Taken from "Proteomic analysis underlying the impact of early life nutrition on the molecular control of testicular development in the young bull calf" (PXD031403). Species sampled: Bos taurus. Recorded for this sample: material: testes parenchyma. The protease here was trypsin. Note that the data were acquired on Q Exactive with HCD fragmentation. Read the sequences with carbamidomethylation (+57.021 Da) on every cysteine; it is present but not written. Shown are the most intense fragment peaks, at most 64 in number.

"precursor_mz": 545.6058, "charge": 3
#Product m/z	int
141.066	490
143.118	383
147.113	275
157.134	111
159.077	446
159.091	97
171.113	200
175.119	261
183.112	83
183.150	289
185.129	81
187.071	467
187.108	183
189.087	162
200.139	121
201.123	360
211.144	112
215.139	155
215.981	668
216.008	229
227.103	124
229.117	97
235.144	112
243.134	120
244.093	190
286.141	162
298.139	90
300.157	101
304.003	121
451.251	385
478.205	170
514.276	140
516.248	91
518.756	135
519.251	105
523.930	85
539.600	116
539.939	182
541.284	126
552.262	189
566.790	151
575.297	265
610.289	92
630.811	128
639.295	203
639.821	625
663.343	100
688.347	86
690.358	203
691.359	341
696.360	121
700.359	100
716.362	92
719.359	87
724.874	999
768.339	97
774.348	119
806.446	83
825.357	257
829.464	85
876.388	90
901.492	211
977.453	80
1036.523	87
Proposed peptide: GEGIEILDRDENFK
How sure: 90%
Formula: C70H111N19O26
Precursor error: +0.5 ppm
Explained intensity: 35%
Bonds covered: 6 of 13
Protein match: PPFIA binding protein 1 (PPFIBP1, A0A3Q1LXE1)
Residues: 262-275
Observed mass: 1633.796 Da
Residues whose order the peaks leave open: G1-E2, L7-F13
Explained peaks:
y1	147.113
a2	159.077
b2	187.071
b3	244.093
internal EGI	300.157
y8^2	518.756
y4-H2O	519.251
p-H2O^3	539.600
p-H2O^3+i	539.939
y9-NH3^2	566.790
y9^2	575.297
y10-H2O^2	630.811
y10^2	639.821
y11^2	696.360
y12-NH3^2	716.362
y12^2	724.874